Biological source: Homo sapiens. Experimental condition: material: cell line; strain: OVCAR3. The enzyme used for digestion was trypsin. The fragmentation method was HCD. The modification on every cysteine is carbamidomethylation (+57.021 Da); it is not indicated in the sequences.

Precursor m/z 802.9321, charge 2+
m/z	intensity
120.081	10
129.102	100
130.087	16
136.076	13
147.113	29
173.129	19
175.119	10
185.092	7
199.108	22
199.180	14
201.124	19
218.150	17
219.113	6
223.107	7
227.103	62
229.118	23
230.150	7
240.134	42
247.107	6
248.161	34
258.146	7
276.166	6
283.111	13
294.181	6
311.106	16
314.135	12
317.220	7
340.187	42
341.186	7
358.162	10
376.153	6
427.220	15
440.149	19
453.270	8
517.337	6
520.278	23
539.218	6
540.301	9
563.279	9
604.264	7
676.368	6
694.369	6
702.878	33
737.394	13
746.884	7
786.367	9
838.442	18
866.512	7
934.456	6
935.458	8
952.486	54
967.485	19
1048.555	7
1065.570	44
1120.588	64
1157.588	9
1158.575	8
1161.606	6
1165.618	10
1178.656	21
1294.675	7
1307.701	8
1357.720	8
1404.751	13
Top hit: LSPELLNTGRFETK (confidence 90%)
Elemental formula: C71H117N19O23
Theoretical neutral mass: 1603.8570 Da
Bond coverage: 9 of 13
Species: Homo sapiens
Order not shown by the fragments: L1-S2, G9-E12
Peak annotations: 129.102 (y1-H2O), 952.486 (y8), 1065.570 (y9), 340.187 (internal PEL), 248.161 (y2), 702.878 (y12++), 147.113 (y1), 1178.656 (y10), 201.124 (b2), 173.129 (a2), 838.442 (y7), 130.087 (y1-NH3), 427.220 (b4), 737.394 (y6), 1404.751 (y12), 314.135 (internal SPE), 120.081 (Imm-F), 540.301 (b5), 1307.701 (y11), 935.458 (y8-NH3), 1357.720 (b12), 453.270 (internal PELL), 230.150 (y2-H2O), 694.369 (y12-NH3++)